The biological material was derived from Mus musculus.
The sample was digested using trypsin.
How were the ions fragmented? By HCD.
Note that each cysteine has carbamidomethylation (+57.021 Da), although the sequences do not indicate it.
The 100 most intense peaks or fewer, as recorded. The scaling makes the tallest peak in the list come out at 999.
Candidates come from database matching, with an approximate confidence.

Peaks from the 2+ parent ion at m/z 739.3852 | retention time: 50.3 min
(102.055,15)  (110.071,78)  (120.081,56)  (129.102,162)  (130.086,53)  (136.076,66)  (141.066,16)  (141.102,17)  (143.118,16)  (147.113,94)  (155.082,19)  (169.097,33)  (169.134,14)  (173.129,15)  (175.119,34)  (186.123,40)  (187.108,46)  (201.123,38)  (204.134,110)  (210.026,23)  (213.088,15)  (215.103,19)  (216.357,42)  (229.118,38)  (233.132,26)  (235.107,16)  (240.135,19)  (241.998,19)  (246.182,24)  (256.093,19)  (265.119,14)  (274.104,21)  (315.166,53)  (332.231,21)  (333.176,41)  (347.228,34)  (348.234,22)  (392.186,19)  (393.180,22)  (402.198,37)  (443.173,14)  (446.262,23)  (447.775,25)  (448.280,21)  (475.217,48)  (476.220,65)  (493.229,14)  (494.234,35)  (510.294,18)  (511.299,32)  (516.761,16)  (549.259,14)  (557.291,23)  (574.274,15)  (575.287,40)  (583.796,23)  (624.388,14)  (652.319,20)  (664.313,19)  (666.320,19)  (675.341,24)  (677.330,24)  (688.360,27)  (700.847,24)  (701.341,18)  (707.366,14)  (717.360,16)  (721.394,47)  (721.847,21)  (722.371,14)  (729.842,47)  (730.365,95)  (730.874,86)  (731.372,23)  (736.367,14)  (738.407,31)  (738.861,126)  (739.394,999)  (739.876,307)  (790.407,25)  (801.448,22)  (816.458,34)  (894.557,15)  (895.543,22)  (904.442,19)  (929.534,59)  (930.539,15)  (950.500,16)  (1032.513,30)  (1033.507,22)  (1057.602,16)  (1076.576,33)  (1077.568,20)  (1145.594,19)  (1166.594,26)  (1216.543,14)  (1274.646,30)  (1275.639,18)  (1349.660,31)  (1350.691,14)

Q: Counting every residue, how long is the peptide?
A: Number of residues: 13.

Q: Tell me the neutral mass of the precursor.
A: Mass (neutral) 1476.756 Da, computed as (m/z − 1.00728) × 2.

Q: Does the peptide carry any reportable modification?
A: No modifications to list.

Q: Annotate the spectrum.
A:
- imm. E, 102.055
- imm. F, 120.081
- y1-18, 129.102
- y1-17, 130.086
- y1, 147.113
- b2-17, 169.097
- b2, 186.123
- y2-17, 187.108
- y2, 204.134
- GTD-18 internal, 256.093
- GTD internal, 274.104
- y3-18, 315.166
- y3, 333.176
- b4, 402.198
- y4, 446.262
- b9(2+), 516.761
- b5, 549.259
- y5-17, 557.291
- b12(2+), 666.320
- y12(2+), 675.341
- b6, 677.330
- y6, 688.360
- b7, 790.407
- y7, 801.448
- b8, 904.442
- b9, 1032.513
- y9, 1076.576
- b10, 1145.594
- b11, 1274.646
- b11 13C, 1275.639
- y12, 1349.660

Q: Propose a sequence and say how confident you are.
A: KGTDFQLNQLEGK [confident]

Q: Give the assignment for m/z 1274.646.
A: Peak at m/z 1274.646, assigned b11: the first 11 residues (KGTDFQLNQLE), charge 1+.

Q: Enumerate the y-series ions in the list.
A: y1, y2, y3, y4, y6, y7, y9 and y12.

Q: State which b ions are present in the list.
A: b2, b4, b5, b6, b7, b8, b9, b10, b11 and b12.

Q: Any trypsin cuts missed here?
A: The sequence shows 1: after K1.